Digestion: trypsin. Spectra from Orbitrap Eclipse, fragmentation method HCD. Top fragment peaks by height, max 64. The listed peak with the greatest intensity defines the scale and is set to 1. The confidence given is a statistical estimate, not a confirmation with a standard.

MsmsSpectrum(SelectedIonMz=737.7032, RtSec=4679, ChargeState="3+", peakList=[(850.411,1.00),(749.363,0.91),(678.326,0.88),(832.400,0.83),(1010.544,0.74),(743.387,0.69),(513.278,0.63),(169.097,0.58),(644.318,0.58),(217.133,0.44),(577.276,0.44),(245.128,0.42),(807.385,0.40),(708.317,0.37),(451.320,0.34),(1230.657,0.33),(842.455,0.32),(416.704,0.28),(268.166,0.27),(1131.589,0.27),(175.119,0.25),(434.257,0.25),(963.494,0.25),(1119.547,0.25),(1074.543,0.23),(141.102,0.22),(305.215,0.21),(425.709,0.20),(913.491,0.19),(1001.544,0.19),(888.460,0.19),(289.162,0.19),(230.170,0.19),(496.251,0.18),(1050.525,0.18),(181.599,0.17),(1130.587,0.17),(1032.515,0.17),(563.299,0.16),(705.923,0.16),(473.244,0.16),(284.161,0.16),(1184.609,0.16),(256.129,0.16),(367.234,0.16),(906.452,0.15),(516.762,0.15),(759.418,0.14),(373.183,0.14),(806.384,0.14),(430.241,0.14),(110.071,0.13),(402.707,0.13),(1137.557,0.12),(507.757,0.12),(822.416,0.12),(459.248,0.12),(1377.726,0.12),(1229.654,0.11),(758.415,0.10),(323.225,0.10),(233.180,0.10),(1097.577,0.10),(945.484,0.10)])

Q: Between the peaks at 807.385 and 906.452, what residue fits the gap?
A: The spacing of 99.067 matches valine (V), whose residue mass is 99.068.

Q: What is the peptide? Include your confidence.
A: [+304.2071]-EEDATLSSPAVVMPTM[+15.9949]GR (confidence 99%)

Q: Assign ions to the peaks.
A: y1 = 175.119; int. SPA = 256.129; int. PAV = 268.166; tag ion = 305.215; int. PAVV = 367.234; b1 = 434.257; y5-CH4SO = 513.278; b2 = 563.299; y5 = 577.276; y6-CH4SO = 644.318; b3 = 678.326; y6 = 708.317; y7-CH4SO = 743.387; b4 = 749.363; y7 = 807.385; a5 = 822.416; b5-H2O = 832.400; y8-CH4SO = 842.455; b5 = 850.411; y8 = 906.452; y9-CH4SO = 913.491; b6-H2O = 945.484; b6 = 963.494; y10-CH4SO = 1010.544; b7-H2O = 1032.515; b7 = 1050.525; y10 = 1074.543; y11-CH4SO = 1097.577; b8-H2O = 1119.547; b8 = 1137.557; y12-CH4SO = 1184.609

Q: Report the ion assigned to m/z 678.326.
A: That peak, m/z 678.326, is b3: the first 3 residues (EED), charge 1+.

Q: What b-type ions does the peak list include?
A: b1, b2, b3, b4, b5, b6, b7 and b8.